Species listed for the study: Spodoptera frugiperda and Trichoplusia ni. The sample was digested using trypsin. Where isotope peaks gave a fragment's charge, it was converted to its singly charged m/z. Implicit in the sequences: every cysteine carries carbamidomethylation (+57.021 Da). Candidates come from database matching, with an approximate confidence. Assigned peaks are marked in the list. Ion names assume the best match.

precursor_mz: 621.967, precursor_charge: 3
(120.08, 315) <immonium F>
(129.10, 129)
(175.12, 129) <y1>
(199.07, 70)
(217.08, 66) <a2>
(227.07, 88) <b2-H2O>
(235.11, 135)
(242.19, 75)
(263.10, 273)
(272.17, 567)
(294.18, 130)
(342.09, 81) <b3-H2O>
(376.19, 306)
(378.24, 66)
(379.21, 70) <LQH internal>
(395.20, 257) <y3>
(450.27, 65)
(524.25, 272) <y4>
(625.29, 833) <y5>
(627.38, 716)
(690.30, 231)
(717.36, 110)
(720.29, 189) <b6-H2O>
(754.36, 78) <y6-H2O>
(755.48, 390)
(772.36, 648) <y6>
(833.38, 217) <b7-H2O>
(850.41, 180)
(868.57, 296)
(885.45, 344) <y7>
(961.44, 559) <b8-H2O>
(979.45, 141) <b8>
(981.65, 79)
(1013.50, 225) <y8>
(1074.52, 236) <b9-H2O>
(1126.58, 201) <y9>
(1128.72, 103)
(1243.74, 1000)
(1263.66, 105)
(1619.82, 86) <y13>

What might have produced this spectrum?
EDDLQHLQLFTEYGR
ID confidence: almost certain

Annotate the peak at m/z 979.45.
The identity of the m/z 979.45 peak is b8: the first 8 residues (EDDLQHLQ), charge 1+.

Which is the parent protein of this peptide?
Atlastin-like (LOC118270409, A0A9R0DWA5, Spodoptera frugiperda), residues 170 to 184; number of other genes with the same peptide: 8.

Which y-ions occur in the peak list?
y1, y3, y4, y5, y6, y7, y8, y9 and y13.

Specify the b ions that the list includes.
b8.